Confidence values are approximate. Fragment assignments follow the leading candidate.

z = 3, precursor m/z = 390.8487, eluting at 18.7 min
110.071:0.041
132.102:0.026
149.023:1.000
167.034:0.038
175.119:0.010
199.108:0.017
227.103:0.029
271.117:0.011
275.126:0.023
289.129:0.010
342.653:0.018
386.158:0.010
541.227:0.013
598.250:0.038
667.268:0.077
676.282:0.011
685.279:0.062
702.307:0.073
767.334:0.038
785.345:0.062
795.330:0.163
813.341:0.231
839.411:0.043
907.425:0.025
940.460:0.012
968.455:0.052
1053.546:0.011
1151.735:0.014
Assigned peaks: 132.102 y1 +L; 275.126 b2 +HH; 541.227 b4 +EH; 271.117 b4^2+; 598.250 b5 +G; 685.279 b6 +S; 813.341 b7 +Q; 386.158 b3-H2O; 667.268 b6-H2O; 795.330 b7-H2O; 785.345 a7; 110.071 H immonium
First choice: HHEHGSQPEL (prob. 0.99)
Elemental formula: C49H71N17O17 | Mass error: +2.5 ppm | Explained intensity: 35% | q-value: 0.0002 | Protein's organism: Homo sapiens | Precursor neutral mass: 1169.524 Da | Residues the ladder does not order: E3-H4, P8-E9

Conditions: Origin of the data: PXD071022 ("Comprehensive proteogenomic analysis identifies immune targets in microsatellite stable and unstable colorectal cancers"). The biological source of the sample is Homo sapiens. Experimental condition: material: primary tumor tissue (colon); clinical group: colorectal adenocarcinoma; extract: HLA class I peptides (W6/32 immunoprecipitation). No digest: the peptides were measured without adding a protease. For these measurements the instrument was Orbitrap Ascend.